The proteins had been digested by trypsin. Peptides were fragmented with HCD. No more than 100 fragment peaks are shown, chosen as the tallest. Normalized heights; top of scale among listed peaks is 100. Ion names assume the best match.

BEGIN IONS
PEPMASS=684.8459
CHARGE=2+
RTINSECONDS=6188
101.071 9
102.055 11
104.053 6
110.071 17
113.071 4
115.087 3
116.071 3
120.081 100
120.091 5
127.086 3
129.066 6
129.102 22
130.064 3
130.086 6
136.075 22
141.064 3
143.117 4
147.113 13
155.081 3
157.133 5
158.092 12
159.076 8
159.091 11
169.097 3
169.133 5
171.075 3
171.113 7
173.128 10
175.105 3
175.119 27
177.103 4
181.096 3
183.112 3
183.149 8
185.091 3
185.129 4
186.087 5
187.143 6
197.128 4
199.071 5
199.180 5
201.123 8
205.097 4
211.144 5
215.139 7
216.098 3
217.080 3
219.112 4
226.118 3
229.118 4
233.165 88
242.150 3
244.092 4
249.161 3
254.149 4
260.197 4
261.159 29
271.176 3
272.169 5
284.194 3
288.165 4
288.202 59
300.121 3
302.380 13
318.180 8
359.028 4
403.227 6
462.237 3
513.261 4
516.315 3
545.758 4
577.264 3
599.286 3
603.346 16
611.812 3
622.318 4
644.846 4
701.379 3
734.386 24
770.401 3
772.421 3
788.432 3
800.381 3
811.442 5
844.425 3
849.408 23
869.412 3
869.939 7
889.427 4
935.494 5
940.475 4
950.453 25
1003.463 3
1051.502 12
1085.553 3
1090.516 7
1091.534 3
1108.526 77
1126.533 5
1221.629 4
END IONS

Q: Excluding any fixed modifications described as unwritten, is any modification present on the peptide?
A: No, none.

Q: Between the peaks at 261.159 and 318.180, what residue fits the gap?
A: For a gap of 57.021, the match is glycine (G), with residue mass 57.021.

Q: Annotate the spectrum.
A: imm(M) at 104.053; imm(F) at 120.081; internal GT-H2O at 141.064; internal LG-CO at 143.117; y1-NH3 at 158.092; internal GT at 159.076; internal LG at 171.113; internal SI-CO at 173.128; y1 at 175.119; internal SI-H2O at 183.112; internal TD-H2O at 199.071; internal SI at 201.123; internal TD at 217.080; internal ID at 229.118; a2 at 233.165; b2 at 261.159; y2-NH3 at 271.176; y2 at 288.202; b3 at 318.180; y3 at 403.227; y4 at 516.315; y10-H2O++ at 545.758; y5 at 603.346; y6 at 734.386; y7 at 849.408; y8 at 950.453; y9 at 1051.502; y10-H2O at 1090.516; y10-H2O isotope at 1091.534; y10 at 1108.526; y11 at 1221.629

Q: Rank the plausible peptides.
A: {"FLGTTDMSIDLR": "very strong"}

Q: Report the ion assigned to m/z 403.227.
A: m/z 403.227 = y3; the last 3 residues (DLR), charge 1+.

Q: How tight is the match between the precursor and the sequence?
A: Calculation gives m/z 684.8450, hence an error of +1.3 ppm.

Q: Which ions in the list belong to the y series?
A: y1, y2, y3, y4, y5, y6, y7, y8, y9, y10 and y11.

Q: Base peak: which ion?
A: m/z 120.081 is labelled imm(F), which refers to the immonium ion of phenylalanine.